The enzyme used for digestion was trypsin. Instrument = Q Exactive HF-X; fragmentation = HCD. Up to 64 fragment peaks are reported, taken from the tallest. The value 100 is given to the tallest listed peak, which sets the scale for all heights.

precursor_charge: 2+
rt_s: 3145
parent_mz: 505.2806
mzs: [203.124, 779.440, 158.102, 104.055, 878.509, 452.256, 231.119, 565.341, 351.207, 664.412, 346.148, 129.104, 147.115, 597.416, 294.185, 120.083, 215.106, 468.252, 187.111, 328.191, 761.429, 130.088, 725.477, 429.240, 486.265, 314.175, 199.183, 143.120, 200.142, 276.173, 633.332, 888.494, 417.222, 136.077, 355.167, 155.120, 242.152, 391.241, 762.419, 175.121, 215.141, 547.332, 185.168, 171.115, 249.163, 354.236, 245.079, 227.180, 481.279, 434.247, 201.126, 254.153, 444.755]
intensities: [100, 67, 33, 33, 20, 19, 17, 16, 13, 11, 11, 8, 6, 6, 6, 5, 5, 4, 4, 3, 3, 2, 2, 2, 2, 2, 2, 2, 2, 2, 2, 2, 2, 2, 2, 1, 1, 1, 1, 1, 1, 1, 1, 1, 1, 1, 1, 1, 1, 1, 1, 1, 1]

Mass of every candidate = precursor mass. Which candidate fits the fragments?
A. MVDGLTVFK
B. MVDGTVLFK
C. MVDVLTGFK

C, that is, MVDVLTGFK.

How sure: 99%
Fragment assignments:
104.06,Imm-M
120.08,Imm-F
129.10,y1-H2O
130.09,y1-NH3
147.12,y1
187.11,int. VD-CO
203.12,a2
215.11,int. VD
215.14,int. LT
231.12,b2
276.17,y2-H2O
294.19,y2
314.18,int. VDV
328.19,int. DVL
346.15,b3
351.21,y3
429.24,int. DVLT
434.25,y4-H2O
452.26,y4
547.33,y5-H2O
565.34,y5
664.41,y6
761.43,y7-H2O
762.42,y7-NH3
779.44,y7
878.51,y8